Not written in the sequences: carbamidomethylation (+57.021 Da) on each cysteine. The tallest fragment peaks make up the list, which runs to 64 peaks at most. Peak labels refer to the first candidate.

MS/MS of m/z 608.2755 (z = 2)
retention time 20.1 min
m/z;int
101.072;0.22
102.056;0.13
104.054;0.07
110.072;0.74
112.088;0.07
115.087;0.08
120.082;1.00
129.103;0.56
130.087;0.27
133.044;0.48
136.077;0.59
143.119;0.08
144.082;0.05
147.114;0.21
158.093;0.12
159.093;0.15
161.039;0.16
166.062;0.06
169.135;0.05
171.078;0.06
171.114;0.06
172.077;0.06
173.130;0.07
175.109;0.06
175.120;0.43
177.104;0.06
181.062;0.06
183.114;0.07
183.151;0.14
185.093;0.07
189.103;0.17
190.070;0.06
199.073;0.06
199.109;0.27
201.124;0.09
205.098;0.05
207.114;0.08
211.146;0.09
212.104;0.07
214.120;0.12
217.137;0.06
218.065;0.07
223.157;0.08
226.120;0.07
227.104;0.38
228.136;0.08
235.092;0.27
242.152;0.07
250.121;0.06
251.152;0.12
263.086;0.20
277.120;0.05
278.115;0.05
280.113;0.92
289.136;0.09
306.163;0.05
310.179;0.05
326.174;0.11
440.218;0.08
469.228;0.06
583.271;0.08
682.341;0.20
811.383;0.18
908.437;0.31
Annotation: 175.12: y1 | 306.16: y2 | 469.23: y3 | 583.27: y4 | 682.34: y5 | 811.38: y6 | 908.44: y7 | 158.09: y1-17 | 289.14: y2-17 | 133.04: a1 | 280.11: a2 | 199.11: PE-28 internal | 214.12: VN internal | 227.10: PE internal | 250.12: NY-28 internal | 278.12: NY internal | 326.17: PEV internal | 440.22: PEVN internal | 102.06: immonium E | 104.05: immonium M | 112.09: immonium R-17 | 120.08: immonium F | 136.08: immonium Y
Top candidate: CFPEVNYMR 0.99
Monoisotopic mass: 1214.5213 Da
Matched intensity: 53%
Cleavages seen: 7 of 8
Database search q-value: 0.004
Specificity: one end was not made by the enzyme
Order not fixed by the main ion series: C1-F2

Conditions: Species listed for the study: Rattus norvegicus and Clonorchis sinensis. Experimental condition: time: adult stage. Protein cleavage by trypsin. The instrument in this experiment was LTQ Orbitrap Elite.